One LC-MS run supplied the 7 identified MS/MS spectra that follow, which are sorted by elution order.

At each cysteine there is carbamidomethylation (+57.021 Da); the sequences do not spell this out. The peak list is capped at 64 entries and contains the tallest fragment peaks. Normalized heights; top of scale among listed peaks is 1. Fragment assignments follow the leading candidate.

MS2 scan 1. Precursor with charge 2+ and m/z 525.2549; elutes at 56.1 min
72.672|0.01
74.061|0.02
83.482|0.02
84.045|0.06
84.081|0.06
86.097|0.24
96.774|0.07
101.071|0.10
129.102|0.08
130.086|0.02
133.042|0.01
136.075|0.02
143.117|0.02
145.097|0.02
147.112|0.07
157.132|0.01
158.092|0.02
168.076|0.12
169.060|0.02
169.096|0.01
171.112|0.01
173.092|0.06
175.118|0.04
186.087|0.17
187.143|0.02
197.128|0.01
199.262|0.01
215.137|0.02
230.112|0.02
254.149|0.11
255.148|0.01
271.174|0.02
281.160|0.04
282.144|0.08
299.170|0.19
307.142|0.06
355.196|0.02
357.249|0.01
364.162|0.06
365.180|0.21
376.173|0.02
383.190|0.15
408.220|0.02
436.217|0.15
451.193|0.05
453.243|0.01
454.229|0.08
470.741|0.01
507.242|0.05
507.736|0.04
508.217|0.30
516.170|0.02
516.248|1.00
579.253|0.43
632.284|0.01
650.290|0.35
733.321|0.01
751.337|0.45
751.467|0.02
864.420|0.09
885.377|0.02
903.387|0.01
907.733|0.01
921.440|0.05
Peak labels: p-H2O²⁺ (516.248) | y8 (751.337) | y6 (579.253) | y7 (650.290) | y5 (508.217) | immonium L/I (86.097) | b3 (299.170) | b2 (186.087) | b4-NH3 (383.190) | b2-H2O (168.076) | a1 (101.071) | y9 (864.420) | b3-NH3 (282.144) | b5-NH3 (454.229) | y1-H2O (129.102) | y1 (147.112) | internal-TA (173.092) | immonium Q-NH3 (84.045) | immonium K-NH3 (84.081) | y3 (364.162) | y2 (307.142) | y4 (451.193) | y10 (921.440) | b3-H2O (281.160) | immonium T (74.061) | y8²⁺ (376.173) | y1-NH3 (130.086) | a2 (158.092) | internal-IT (215.137) | internal-GI-CO (143.117) | a3 (271.174) | internal-TA-CO (145.097) | b2-NH3 (169.060) | internal-IT-CO (187.143) | b10-H2O (885.377) | internal-GI (171.112) | y8-H2O (733.321) | internal-IT-H2O (197.128) | b5-H2O (453.243) | b10 (903.387) | y7-H2O (632.284) | immonium C(cam) (133.042)
Top candidate: QGITAAGSGCK, probability 99%
Calculated mass: 1048.4971 Da

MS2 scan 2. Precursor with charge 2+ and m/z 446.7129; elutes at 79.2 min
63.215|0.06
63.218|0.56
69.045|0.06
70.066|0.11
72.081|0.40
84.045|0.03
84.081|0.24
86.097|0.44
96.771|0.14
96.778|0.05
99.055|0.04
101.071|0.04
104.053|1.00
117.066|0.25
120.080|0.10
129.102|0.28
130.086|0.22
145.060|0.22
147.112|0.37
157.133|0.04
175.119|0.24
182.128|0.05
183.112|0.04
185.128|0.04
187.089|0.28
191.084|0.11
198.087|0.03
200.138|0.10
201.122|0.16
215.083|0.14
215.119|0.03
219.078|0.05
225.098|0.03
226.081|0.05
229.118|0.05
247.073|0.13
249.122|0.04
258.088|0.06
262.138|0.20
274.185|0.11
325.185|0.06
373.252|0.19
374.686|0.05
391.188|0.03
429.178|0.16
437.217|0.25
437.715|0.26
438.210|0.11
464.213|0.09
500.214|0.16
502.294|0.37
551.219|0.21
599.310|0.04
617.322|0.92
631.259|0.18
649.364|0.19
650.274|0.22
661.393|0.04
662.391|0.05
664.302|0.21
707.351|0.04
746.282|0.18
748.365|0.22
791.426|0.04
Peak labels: immonium M (104.053) | y5 (617.322) | immonium V (72.081) | y4 (502.294) | a2 (117.066) | y1 (175.119) | y6 (748.365) | b2 (145.060) | y3 (373.252) | y2 (274.185) | b3-H2O (258.088) | y6²⁺ (374.686) | y5-H2O (599.310) | immonium E-H2O (84.045)
Top candidate: GSMDEVVR, probability 99%
Calculated mass: 891.4120 Da

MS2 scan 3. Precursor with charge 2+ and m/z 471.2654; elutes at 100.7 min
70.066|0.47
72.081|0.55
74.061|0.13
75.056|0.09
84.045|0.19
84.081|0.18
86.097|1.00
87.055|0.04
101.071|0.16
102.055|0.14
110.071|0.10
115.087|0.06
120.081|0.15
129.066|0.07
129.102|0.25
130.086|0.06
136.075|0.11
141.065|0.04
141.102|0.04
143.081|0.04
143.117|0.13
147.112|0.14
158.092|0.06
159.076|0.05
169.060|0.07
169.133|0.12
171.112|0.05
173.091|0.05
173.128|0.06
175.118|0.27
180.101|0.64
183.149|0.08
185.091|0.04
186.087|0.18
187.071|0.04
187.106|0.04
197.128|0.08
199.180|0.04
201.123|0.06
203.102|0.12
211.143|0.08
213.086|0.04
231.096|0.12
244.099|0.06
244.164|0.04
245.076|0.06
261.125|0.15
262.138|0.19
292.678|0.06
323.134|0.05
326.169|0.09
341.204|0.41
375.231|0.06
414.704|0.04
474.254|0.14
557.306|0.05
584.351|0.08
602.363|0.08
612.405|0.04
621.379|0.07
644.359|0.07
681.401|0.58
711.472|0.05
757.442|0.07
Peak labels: immonium L/I (86.097) | y6 (681.401) | immonium P (70.066) | y6²⁺ (341.204) | y1 (175.118) | immonium Q-NH3 (84.045) | immonium Q (101.071) | b2 (261.125) | y5 (584.351) | b2-CH4SO (197.128) | y1-NH3 (158.092) | y5²⁺ (292.678)
Top candidate: LM(+15.99)PPAQLR, probability 85%
Calculated mass: 940.5164 Da

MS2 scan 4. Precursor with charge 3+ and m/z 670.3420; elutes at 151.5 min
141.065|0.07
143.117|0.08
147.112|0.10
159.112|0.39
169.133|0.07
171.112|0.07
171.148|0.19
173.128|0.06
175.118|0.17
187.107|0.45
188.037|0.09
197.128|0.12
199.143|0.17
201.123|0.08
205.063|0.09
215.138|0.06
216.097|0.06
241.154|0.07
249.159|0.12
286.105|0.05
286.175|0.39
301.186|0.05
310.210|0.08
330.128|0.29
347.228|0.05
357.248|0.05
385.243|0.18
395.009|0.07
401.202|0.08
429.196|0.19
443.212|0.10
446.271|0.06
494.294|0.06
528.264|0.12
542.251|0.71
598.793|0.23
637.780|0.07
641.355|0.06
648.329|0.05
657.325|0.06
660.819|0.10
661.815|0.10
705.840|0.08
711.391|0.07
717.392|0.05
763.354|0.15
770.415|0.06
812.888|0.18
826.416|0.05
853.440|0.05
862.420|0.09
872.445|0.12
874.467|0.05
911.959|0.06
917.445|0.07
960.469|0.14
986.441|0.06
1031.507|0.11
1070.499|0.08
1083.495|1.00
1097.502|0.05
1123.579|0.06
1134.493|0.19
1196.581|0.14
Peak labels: y9 (1083.495) | y9²⁺ (542.251) | b2 (187.107) | a2 (159.112) | b3 (286.175) | internal-VDD (330.128) | y10²⁺ (598.793) | internal-VVDD (429.196) | internal-VV-CO (171.148) | b4 (385.243) | y14²⁺ (812.888) | internal-VV (199.143) | y1 (175.118) | y13²⁺ (763.354) | y10 (1196.581) | internal-DDVL (443.212) | y15²⁺ (862.420) | internal-VLP (310.210) | y12²⁺ (705.840) | y6 (711.391) | y8 (986.441) | y4 (446.271) | y16²⁺ (911.959) | y7 (826.416) | a4 (357.248) | y11²⁺ (648.329)
Top candidate: SVVVVDDVLPCDQHSALR, probability 99%
Calculated mass: 2008.0048 Da

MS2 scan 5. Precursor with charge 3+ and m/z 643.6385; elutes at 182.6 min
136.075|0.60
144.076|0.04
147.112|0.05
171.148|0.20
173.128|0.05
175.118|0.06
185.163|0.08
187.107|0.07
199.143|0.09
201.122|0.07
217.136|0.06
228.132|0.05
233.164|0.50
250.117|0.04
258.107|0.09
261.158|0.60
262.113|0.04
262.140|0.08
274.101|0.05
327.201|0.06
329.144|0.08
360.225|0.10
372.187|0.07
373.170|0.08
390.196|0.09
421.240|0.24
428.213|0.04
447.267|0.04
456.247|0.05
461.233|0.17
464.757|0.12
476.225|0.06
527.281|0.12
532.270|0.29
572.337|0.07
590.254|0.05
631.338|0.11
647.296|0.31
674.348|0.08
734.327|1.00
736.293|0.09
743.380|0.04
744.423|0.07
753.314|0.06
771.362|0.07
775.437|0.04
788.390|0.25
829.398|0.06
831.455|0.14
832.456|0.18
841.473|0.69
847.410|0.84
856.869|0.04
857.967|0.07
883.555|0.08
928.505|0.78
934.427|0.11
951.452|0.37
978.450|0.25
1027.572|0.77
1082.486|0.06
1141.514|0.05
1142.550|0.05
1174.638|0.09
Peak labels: y7 (734.327) | y8 (847.410) | immonium Y (136.075) | b8 (951.452) | y6 (647.296) | y5 (532.270) | b7 (788.390) | y9 (978.450) | a2 (171.148) | y4 (461.233) | b5 (527.281) | b8-NH3 (934.427) | internal-QE (258.107) | b2 (199.143) | y3 (390.196) | y2 (262.140) | y3-NH3 (373.170) | b6 (674.348) | internal-QEA (329.144) | b7-NH3 (771.362) | internal-LS (201.122) | y3-H2O (372.187) | b3 (327.201) | y8-H2O (829.398) | b9 (1082.486) | y10 (1141.514) | b4 (456.247) | internal-LS-CO (173.128) | y1 (147.112) | internal-SDA (274.101) | internal-VQ (228.132) | internal-VQEA (428.213)
Top candidate: VVQEAFNYMLSDAAQDK, probability 99%
Calculated mass: 1927.8986 Da

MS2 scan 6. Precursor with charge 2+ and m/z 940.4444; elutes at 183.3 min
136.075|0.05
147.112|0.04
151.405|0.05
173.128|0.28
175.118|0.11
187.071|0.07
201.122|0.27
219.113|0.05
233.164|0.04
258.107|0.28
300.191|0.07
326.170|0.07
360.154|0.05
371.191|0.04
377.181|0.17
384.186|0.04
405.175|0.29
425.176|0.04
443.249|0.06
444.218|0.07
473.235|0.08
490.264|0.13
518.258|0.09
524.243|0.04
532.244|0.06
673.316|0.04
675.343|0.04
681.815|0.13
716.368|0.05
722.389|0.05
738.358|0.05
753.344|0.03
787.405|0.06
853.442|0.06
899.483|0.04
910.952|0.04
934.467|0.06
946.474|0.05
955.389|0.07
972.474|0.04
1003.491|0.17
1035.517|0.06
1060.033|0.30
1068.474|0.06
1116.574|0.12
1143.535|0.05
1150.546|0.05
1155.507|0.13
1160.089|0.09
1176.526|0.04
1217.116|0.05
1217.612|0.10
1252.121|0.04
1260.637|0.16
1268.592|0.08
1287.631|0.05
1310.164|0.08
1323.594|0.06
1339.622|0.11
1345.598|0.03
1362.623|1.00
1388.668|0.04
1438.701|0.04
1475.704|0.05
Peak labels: y12 (1362.623) | b4 (405.175) | b3 (258.107) | a4 (377.181) | y12²⁺ (681.815) | a5 (490.264) | y1 (175.118) | b5 (518.258) | internal-FIPD (473.235) | internal-IPD (326.170) | b2 (187.071) | y7 (787.405) | y4 (532.244) | y9 (1035.517) | y8 (934.467) | y10 (1150.546) | y13²⁺ (738.358) | y13 (1475.704) | y6 (716.368) | y12-NH3 (1345.598)
Top candidate: GEAFIPDDTFAAINNER, probability 99%
Calculated mass: 1878.8748 Da
Probable second peptide in the scan: EAGGQVALSLSDGFCVDR/2 at m/z 940.94, with y8 (955.389) | y9 (1068.474) | y10 (1155.507) | y11 (1268.592) | y12 (1339.622) | y13 (1438.701)

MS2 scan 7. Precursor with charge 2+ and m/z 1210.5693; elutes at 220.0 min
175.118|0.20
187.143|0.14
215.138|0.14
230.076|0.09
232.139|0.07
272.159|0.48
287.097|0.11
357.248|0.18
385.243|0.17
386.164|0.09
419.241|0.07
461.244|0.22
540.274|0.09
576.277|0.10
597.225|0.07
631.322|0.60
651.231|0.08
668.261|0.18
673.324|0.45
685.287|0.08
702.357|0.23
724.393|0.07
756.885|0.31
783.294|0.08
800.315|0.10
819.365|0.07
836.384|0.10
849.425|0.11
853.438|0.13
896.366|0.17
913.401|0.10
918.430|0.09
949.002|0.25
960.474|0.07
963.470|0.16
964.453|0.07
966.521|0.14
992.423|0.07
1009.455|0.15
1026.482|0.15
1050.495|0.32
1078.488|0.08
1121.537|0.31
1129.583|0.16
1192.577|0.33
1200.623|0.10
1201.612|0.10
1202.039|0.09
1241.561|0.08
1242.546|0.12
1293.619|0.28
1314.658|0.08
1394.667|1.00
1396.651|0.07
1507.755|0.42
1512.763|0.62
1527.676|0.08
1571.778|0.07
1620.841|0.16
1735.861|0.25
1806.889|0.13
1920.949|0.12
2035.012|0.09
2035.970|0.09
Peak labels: y13 (1394.667) | y5 (631.322) | y14 (1507.755) | y11 (1192.577) | y9 (1050.495) | y10 (1121.537) | y12 (1293.619) | y16 (1735.861) | y6 (702.357) | y1 (175.118) | b7-NH3 (668.261) | b9-NH3 (896.366) | y15 (1620.841) | y8 (963.470) | b10 (1026.482) | b10-NH3 (1009.455) | internal-IT (215.138) | internal-IT-CO (187.143) | y17 (1806.889) | y18 (1920.949) | b3 (287.097) | y7 (849.425) | b9 (913.401) | b8 (800.315) | b2 (230.076) | b4 (386.164) | b7 (685.287) | b8-NH3 (783.294) | y3 (419.241) | b6-NH3 (597.225)
Top candidate: NDGVNNADLITTAASNFAPDMIR, probability 90%
Calculated mass: 2419.1438 Da

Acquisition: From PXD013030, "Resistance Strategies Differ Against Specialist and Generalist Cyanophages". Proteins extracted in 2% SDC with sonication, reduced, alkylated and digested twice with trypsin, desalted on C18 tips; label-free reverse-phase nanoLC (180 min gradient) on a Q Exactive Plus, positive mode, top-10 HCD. The sample: organism: Synechococcus; treatment: cyanophage infection. Protease used: trypsin. The spectra were recorded with HCD fragmentation.